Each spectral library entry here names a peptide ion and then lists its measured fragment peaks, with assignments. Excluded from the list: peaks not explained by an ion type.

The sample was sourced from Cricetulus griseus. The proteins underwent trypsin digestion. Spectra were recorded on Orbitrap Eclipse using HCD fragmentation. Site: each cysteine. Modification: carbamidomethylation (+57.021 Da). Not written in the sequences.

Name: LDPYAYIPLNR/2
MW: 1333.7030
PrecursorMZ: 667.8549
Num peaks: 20
175.119 83 y(1)
201.123 195 a(2)
229.118 122 b(2)
233.128 586 int. PY-CO
235.106 325 int. YA
261.123 489 int. PY
326.172 76 b(3)
332.159 385 int. PYA
482.270 149 y(4)-NH3
495.220 302 int. PYAY
499.297 999 y(4)
553.800 494 y(9)++
560.271 122 b(5)
608.308 129 int. PYAYI
612.382 347 y(5)
723.334 109 b(6)
775.443 886 y(6)
846.478 991 y(7)
1009.540 457 y(8)
1106.586 307 y(9)
Est. probability: 99%

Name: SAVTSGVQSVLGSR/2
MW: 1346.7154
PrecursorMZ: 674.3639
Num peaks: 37
159.076 320 b(2)
171.076 71 int. TS-H2O
173.128 80 int. VT-CO
175.118 94 y(1)
183.112 50 int. VT-H2O
189.087 53 int. TS
201.123 156 int. VT
228.097 46 int. TSG-H2O
246.108 47 int. TSG
258.143 300 b(3)
262.152 35 y(2)
319.172 195 y(3)
341.180 126 b(4)-H2O
345.177 58 int. VTSG
359.196 154 b(4)
428.214 61 b(5)-H2O
432.254 209 y(4)
485.234 55 b(6)-H2O
503.248 85 b(6)
531.322 91 y(5)
545.793 56 y(11)++
584.302 36 b(7)-H2O
586.327 44 y(12)-H2O++
586.820 30 y(12)-NH3++
602.312 46 b(7)
618.356 365 y(6)
665.352 61 parent-H2O++
729.392 67 y(7)-NH3
746.413 696 y(7)
845.482 207 y(8)
902.502 792 y(9)
971.528 58 y(10)-H2O
972.514 42 y(10)-NH3
989.534 900 y(10)
1072.566 66 y(11)-H2O
1090.581 999 y(11)
1189.653 93 y(12)
Est. probability: 99%

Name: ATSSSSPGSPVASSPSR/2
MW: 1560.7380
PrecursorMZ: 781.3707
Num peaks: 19
173.092 44 b(2)
242.111 115 b(3)-H2O
329.146 102 b(4)-H2O
359.202 47 y(3)
416.180 42 b(5)-H2O
446.236 57 y(4)
503.209 96 b(6)-H2O
521.272 161 y(11)++
533.269 75 y(5)
564.785 75 y(12)++
604.306 98 y(6)
800.425 391 y(8)
887.453 53 y(9)
944.473 102 y(10)
1041.526 999 y(11)
1128.562 238 y(12)
1215.604 123 y(13)
1302.644 39 y(14)
1389.672 56 y(15)
Est. probability: 99%

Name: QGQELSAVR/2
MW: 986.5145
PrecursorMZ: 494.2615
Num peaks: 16
158.092 167 a(2)
168.076 130 b(2)-H2O
169.060 82 b(2)-NH3
175.118 293 y(1)
186.087 263 b(2)
258.108 109 int. QE
297.117 242 b(3)-NH3
345.223 98 y(3)
392.715 58 y(7)-H2O++
426.161 173 b(4)-NH3
432.255 517 y(4)
485.258 999 parent-H2O++
545.339 343 y(5)
674.380 324 y(6)
802.440 290 y(7)
859.453 96 y(8)
Est. probability: 99%